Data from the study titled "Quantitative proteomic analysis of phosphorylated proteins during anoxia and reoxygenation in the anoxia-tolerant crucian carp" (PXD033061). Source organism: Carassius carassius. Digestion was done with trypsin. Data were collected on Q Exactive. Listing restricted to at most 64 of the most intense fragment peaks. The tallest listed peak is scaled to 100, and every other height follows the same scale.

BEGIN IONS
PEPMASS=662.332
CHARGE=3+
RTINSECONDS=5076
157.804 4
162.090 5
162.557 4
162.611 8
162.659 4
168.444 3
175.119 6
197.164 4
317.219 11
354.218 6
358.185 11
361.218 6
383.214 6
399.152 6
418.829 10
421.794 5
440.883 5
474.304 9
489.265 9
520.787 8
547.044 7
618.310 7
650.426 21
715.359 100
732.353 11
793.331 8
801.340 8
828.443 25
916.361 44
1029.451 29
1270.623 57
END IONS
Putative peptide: DN(deam)GDLREDLKLPEGDLGK, probability 0.80
Precursor neutral mass: 1983.974 Da
Matched peaks:
y3	317.22
y7^2	358.19
int. PEGD	399.15
y5	489.27
y6	618.31
y7	715.36
b7	801.34
y8	828.44
b8	916.36
b9	1029.45
b11	1270.62